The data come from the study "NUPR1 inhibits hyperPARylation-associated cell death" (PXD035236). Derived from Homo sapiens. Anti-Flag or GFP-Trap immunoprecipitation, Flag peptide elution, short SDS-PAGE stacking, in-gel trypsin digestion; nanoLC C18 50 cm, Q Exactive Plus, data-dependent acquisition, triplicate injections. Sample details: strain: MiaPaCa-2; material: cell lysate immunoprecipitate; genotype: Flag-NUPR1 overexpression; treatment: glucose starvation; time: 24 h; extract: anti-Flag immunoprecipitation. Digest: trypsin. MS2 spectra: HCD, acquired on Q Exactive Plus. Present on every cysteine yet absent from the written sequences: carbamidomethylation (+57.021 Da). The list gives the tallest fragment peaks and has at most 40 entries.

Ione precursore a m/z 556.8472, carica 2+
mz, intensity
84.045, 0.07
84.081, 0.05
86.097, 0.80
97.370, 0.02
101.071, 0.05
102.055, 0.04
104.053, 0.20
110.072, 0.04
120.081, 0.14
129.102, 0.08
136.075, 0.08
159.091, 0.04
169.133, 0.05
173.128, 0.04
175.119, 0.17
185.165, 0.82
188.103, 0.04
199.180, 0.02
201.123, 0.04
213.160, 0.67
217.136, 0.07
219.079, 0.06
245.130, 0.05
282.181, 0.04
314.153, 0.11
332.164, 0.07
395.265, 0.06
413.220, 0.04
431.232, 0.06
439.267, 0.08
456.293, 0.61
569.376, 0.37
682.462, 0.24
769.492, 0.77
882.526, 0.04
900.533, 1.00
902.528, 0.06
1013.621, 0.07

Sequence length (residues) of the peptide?
Residue count: 10.

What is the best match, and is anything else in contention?
VLMSLLPLAR
Estimated confidence: very high
Runners-up: nothing close

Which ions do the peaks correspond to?
86.097 imm L/I; 104.053 imm M; 173.128 SL-CO internal; 175.119 y1; 185.165 a2; 201.123 SL internal; 213.160 b2; 217.136 LM-CO internal; 219.079 MS internal; 245.130 LM internal; 282.181 PLA internal; 314.153 LMS-H2O internal; 332.164 LMS internal; 395.265 LPLA internal; 413.220 b4-H2O; 431.232 b4; 439.267 y4-NH3; 456.293 y4; 569.376 y5; 682.462 y6; 769.492 y7; 882.526 y8-H2O; 900.533 y8; 1013.621 y9

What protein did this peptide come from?
Phospholipase D2 (PLD2, O14939), residues 119 to 128.

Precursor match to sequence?
Calculation gives m/z 556.8466, hence an error of +1.0 ppm.

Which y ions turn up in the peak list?
y1, y4, y5, y6, y7, y8 and y9.

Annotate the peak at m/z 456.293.
Peak m/z 456.293 -> y4: the last 4 residues (PLAR), charge 1+.